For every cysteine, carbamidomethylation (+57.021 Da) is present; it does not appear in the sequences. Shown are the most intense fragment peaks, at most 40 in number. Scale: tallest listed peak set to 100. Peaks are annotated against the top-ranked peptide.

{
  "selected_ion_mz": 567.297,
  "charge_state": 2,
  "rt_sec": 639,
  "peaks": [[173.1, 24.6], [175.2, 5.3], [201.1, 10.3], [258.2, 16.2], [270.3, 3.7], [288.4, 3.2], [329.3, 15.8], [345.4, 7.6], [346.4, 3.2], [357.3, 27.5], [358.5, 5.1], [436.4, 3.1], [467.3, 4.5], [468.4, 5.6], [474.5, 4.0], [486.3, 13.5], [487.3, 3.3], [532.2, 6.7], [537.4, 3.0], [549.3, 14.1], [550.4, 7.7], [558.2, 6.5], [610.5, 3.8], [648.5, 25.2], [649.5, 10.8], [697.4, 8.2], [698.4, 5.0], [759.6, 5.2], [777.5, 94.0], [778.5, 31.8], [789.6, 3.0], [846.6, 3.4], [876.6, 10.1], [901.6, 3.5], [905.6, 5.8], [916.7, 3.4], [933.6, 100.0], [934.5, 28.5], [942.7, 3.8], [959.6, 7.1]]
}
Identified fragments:
175.2,y1+ +R
288.4,y2+ +I
345.4,y3+ +G
474.5,y4+ +E
648.5,y6+ +SS
777.5,y7+ +E
876.6,y8+ +V
933.6,y9+ +G
467.3,y9++
201.1,b2+ +SI
258.2,b3+ +G
357.3,b4+ +V
486.3,b5+ +E
789.6,b8+ +SSE
846.6,b9+ +G
959.6,b10+ +I
270.3,y2-H2O+
916.7,y9-NH3+
468.4,b5-H2O+
173.1,a2+
329.3,a4+
358.5,b4+ isotope
487.3,b5+ isotope
649.5,y6+ isotope
778.5,y7+ isotope
934.5,y9+ isotope
Rank 1: SIGVESSEGIR (confident, 99%)
Chemical formula: C46H80N14O19 | Theoretical neutral mass: 1132.5724 Da | Share of listed intensity explained: 85% | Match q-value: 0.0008 | Neutral mass: 1132.579 Da | Stretches of unproven order: S1-I2

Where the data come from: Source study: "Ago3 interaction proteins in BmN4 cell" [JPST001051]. The sample was prepared from Bombyx mori. Recorded for this sample: strain: BmN4; material: cell lysate; extract: anti-Ago3 immunoprecipitate. The digest was prepared with trypsin. Run on LTQ Orbitrap Velos, fragmented with CID. The fragment scans are low resolution (about ±0.5 m/z).